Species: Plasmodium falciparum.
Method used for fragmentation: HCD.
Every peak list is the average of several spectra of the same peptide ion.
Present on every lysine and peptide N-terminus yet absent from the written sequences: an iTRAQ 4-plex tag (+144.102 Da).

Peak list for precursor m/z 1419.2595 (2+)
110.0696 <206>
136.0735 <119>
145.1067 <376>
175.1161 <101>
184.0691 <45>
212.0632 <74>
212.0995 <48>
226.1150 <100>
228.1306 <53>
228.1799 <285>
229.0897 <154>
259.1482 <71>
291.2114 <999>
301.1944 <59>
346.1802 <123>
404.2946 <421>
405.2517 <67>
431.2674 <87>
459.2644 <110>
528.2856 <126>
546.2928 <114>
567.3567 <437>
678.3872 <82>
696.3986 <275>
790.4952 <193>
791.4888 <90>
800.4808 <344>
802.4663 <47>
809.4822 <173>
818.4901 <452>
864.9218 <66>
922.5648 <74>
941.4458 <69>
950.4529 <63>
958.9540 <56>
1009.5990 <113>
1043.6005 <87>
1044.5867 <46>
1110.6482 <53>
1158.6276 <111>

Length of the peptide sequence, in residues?
Residues: 21.

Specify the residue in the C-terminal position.
The residue is lysine (K).

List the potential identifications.
NSLSKPQNNNNNNTSLLEYIK, 0.99

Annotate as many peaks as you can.
291.21 = y1 +K, 404.29 = y2 +I, 567.36 = y3 +Y, 696.40 = y4 +E, 809.48 = y5 +L, 922.56 = y6 +L, 1009.60 = y7 +S, 1110.65 = y8 +T, 259.15 = b1 +N, 346.18 = b2 +S, 459.26 = b3 +L, 546.29 = b4 +S, 818.49 = b5 +K, 1043.60 = b7 +PQ, 678.39 = y4-H2O, 528.29 = b4-H2O, 800.48 = b5-H2O, 431.27 = a3, 790.50 = a5, 226.12 = internal PQ, 229.09 = internal NN, 136.07 = immonium Y, 145.11 = whole tag, 791.49 = a5 13C, 1044.59 = b7 13C

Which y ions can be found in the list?
y1, y2, y3, y4, y5, y6, y7 and y8.

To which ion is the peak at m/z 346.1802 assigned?
m/z 346.1802 is identified as b2, representing the first 2 residues (NS), charge 1+.

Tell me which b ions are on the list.
b1, b2, b3, b4, b5 and b7.